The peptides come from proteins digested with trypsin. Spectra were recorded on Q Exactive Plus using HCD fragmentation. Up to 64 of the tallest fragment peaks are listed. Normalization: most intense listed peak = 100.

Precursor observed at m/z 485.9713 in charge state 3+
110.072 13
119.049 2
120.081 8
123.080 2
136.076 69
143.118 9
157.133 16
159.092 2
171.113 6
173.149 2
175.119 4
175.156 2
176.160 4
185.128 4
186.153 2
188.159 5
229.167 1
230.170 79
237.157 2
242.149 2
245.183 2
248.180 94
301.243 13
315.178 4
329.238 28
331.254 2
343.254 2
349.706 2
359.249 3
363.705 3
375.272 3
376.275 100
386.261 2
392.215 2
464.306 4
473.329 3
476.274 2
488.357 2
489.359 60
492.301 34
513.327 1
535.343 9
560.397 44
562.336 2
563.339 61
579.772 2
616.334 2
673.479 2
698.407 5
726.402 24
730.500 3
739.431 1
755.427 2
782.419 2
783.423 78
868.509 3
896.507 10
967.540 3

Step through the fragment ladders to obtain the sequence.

The precursor, m/z 485.9713 with charge state 3+, has neutral mass 1454.892 Da.

Starting from water plus a proton (19.018), the y series reads from the C-terminus:
y1 376.275: +357.257 = K(+229.16)
y2 489.359: +113.084 = L/I
y3 560.397: +71.038 = A
y4 673.479: +113.082 = L/I
y5 730.500: +57.021 = G
Taking the last y ion from MH+ leaves 725.40 = a stretch of undetermined residues

The b-ion series, read from the N-terminus, with a start of 1.007 (one proton):
b1 329.238: +328.231 = V with the terminal +229.16
b2 492.301: +163.063 = Y
b3 563.339: +71.038 = A
b4 726.402: +163.063 = Y
b5 783.423: +57.021 = G
b6 896.507: +113.084 = L/I
b7 967.540: +71.033 = A
Last b ion to MH+ minus water: 470.35 = a gap consistent with K(+229.16) + L/I

The peptide in the match is [TMT6plex]-VYAYGLALK[TMT6plex], at 1454.890 Da by calculation. Note that the steps do not separate L from I.

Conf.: almost certain, 99%
Peak labels: {"376.275": "y1+", "230.170": "intact tag", "783.423": "b5+", "136.076": "immonium Y", "563.339": "b3+", "489.359": "y2+", "560.397": "y3+", "492.301": "b2+", "329.238": "b1+", "726.402": "b4+", "157.133": "int. LA-CO", "301.243": "a1+", "896.507": "b6+", "535.343": "a3+", "143.118": "int. GL-CO", "171.113": "int. GL", "698.407": "a4+", "464.306": "a2+", "185.128": "int. LA", "868.509": "a6+", "730.500": "y5+", "967.540": "b7+", "359.249": "y1-NH3+", "245.183": "y2++", "673.479": "y4+", "755.427": "a5+", "242.149": "int. GLA"}